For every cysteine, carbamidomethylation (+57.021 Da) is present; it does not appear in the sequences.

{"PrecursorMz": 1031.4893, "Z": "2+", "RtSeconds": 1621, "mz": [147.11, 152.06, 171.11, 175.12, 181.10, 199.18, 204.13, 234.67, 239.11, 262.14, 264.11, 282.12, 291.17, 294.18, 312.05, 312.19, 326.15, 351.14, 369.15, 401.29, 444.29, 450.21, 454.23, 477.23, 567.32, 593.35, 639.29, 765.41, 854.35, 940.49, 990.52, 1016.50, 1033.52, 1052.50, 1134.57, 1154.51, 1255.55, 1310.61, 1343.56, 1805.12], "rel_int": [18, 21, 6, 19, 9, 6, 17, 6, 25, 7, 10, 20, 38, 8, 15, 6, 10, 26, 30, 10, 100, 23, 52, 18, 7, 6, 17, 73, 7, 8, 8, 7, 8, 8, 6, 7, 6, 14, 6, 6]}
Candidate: (carb)-THSVNGITEEADPTIYSGK
Confidence in the match: almost certain
Runners-up: -
Modified residues: carbamylation on the N-terminus
Calculated mass: 2060.9651 Da
Precursor mass error: -0.5 ppm
Explained intensity: 52%
Backbone bonds with an ion: 10 of 18
Organism: Homo sapiens
Neutral mass: 2060.964 Da
Residues whose order the peaks leave open: T1-H2, V4-G6, T8-D12, P13-T14
What each peak is: 147.11 y1, 204.13 y2, 291.17 y3, 454.23 y4, 567.32 y5, 765.41 y7, 1310.61 y12, 282.12 b2, 369.15 b3, 639.29 b6, 264.11 b2-H2O, 351.14 b3-H2O, 450.21 b4-H2O, 171.11 internal GI, 294.18 internal PTI-H2O, 312.19 internal PTI

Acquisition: The sample derives from Homo sapiens. Sample conditions: material: lung tissue; clinical group: lung squamous cell carcinoma tumor; method: label-free LC-MS/MS, Q Exactive, basic reversed-phase fractionation; fraction: bRPLC fraction 05. Protein cleavage by trypsin. Fragmentation | HCD.